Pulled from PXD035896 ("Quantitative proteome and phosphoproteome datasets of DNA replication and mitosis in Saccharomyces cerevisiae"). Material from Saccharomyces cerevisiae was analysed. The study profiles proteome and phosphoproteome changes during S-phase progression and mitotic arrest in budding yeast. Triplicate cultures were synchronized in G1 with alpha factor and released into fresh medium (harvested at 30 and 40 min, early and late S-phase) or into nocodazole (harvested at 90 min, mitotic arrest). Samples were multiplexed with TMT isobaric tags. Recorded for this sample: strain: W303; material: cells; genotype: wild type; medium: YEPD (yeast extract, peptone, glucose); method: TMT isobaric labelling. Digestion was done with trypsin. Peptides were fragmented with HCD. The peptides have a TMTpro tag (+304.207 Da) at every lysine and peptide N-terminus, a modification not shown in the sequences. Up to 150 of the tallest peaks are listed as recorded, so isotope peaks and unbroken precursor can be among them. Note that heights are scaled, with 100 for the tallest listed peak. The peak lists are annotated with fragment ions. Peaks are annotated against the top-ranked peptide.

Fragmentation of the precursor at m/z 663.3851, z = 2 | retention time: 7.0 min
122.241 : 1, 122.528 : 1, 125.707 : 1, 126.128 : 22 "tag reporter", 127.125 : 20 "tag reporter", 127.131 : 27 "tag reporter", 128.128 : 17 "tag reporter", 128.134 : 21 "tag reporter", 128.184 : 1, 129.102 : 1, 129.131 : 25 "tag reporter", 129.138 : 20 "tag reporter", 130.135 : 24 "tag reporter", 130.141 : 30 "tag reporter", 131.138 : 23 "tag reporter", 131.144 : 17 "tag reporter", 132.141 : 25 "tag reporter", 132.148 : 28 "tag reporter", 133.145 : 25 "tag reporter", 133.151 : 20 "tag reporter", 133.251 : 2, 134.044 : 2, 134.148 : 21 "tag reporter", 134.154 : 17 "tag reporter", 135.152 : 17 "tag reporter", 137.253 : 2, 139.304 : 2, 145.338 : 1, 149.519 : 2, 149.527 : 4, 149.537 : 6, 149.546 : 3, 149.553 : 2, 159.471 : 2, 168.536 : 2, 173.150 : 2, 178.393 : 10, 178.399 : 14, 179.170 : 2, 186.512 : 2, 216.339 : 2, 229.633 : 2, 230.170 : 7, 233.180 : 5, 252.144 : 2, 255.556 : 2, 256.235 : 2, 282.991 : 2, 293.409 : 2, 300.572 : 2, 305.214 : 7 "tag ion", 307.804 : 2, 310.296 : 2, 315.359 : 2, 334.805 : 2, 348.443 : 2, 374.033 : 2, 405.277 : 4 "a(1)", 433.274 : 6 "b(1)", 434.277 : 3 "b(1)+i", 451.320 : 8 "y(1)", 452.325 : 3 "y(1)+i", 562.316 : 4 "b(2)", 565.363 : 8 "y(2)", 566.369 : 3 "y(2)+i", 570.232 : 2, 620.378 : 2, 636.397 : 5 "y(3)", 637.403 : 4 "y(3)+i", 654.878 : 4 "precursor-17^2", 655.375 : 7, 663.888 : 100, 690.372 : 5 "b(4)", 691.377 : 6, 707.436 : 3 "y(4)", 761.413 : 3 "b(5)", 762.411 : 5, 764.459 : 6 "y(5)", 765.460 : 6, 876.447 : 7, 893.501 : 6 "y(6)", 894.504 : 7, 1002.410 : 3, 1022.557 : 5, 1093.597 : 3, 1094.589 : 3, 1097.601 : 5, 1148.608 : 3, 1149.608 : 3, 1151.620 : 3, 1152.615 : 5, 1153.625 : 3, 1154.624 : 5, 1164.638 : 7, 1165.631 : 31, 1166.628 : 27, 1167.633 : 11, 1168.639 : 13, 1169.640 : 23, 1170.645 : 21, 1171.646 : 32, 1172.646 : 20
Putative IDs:
1. QEGAANK (99%)
Modified residues: only the fixed ones
Error: -3.0 ppm
From protein: Large ribosomal subunit protein eL18B (RPL18B, P0CX50)
Residues: 73-79
Protein's organism: Saccharomyces cerevisiae
Measured neutral mass: 1324.756 Da
Residues the ladder does not order: none